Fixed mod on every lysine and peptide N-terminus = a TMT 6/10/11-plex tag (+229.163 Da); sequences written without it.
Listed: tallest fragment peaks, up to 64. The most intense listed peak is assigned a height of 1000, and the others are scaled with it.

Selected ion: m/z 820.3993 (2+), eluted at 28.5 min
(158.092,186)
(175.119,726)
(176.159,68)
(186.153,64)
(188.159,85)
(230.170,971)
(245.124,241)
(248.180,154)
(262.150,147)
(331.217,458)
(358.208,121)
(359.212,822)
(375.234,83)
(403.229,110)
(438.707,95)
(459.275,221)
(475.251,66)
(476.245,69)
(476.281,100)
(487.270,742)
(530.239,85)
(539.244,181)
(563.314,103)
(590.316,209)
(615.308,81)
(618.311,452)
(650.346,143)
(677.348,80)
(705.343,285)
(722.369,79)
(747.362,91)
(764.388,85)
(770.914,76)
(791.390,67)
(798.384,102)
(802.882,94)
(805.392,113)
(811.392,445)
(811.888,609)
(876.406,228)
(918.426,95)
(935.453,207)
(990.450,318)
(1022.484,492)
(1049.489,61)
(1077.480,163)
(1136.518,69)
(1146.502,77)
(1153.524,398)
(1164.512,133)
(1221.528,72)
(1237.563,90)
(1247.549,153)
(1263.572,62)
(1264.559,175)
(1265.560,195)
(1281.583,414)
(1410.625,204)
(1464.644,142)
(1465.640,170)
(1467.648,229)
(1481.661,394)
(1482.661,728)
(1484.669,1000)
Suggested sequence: EQMSNGNSSTLSR 99%
Theoretical neutral mass: 1638.7834 Da; Precursor error: +0.4 ppm; Share of listed intensity explained: 70%; Measured neutral mass: 1638.784 Da
Peak identities:
- 158.092: y1-NH3
- 175.119: y1
- 230.170: whole tag
- 245.124: y2-NH3
- 262.150: y2
- 331.217: a1
- 358.208: y3-NH3
- 359.212: b1
- 375.234: y3
- 459.275: a2
- 476.281: y4
- 487.270: b2
- 563.314: y5
- 590.316: a3
- 618.311: b3
- 650.346: y6
- 677.348: a4
- 705.343: b4
- 747.362: y7-NH3
- 764.388: y7
- 811.392: precursor-H2O²⁺
- 811.888: precursor-NH3²⁺
- 876.406: b6
- 918.426: y9-NH3
- 935.453: y9
- 990.450: b7
- 1022.484: y10
- 1049.489: a8
- 1077.480: b8
- 1136.518: a9
- 1146.502: b9-H2O
- 1153.524: y11
- 1164.512: b9
- 1237.563: a10
- 1247.549: b10-H2O
- 1263.572: y12-H2O
- 1264.559: y12-NH3
- 1265.560: b10
- 1281.583: y12

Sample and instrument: Organism of origin: Drosophila melanogaster. The sample: run type: fraction series; strain: w1118; material: thorax (skeletal muscle), male; mixed conditions: age 1 week and 8 weeks; fraction: 1. Protease used: trypsin. Mass spectrometer: Orbitrap Fusion. Fragmentation method: HCD.